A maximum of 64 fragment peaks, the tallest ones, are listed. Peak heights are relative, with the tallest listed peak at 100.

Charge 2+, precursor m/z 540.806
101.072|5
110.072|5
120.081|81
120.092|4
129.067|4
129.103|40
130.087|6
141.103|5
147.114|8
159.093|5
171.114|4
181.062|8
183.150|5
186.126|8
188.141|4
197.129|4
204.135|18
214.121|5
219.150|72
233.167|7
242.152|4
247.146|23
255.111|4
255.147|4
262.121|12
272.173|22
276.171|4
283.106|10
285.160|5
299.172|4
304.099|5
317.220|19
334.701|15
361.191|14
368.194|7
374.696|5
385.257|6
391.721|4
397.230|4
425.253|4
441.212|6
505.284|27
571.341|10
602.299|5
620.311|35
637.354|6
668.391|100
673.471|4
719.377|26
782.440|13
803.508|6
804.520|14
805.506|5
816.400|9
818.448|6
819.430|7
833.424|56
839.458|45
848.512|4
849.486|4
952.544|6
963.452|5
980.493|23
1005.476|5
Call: GALGNPWLPR
Chance of being right: 99%
Mods: none
Monoisotopic mass: 1079.5876 Da
Share of listed intensity explained: 28%
Bond coverage: 7 of 9
Taxon: Acididesulfobacillus acetoxydans
Observed mass: 1079.597 Da
Stretches of unproven order: G1-A2, P9-R10
Peaks accounted for: y2 = 272.173; y3 = 385.257; y4 = 571.341; y5 = 668.391; y5++ = 334.701; y6 = 782.440; y6++ = 391.721; y7 = 839.458; y8 = 952.544; b2 = 129.067; b3 = 242.152; b4 = 299.172; y2-NH3 = 255.147; a2 = 101.072; int. LGN = 285.160; W immonium = 159.093
Apparently also in the isolation window: VFNVDGMLGK, 2+, precursor 540.28. Ions: y1 = 147.114; y2 = 204.135; b2 = 247.146; y3 = 317.220; b3 = 361.191; y5 = 505.284; y6 = 620.311; y7 = 719.377; y8 = 833.424; y9 = 980.493

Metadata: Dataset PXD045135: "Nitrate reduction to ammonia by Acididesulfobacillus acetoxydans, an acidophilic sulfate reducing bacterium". The sample originates from Acididesulfobacillus acetoxydans. Cells sonicated, proteins reduced, alkylated, captured by protein aggregation capture, trypsin digested, C8 cleanup; nanoLC EASY-nLC1000 C18 50 min gradient, Orbitrap Exploris 480 DDA, MaxQuant LFQ. Conditions of this sample: strain: DSM 29876; material: cells; medium: anoxic basal medium with glycerol and yeast extract; time: mid-exponential phase; treatment: nitrate as electron acceptor (20 mM nitrate). Protease used: trypsin. Mass spectrometer: Orbitrap Exploris 480. Fragmentation method: HCD.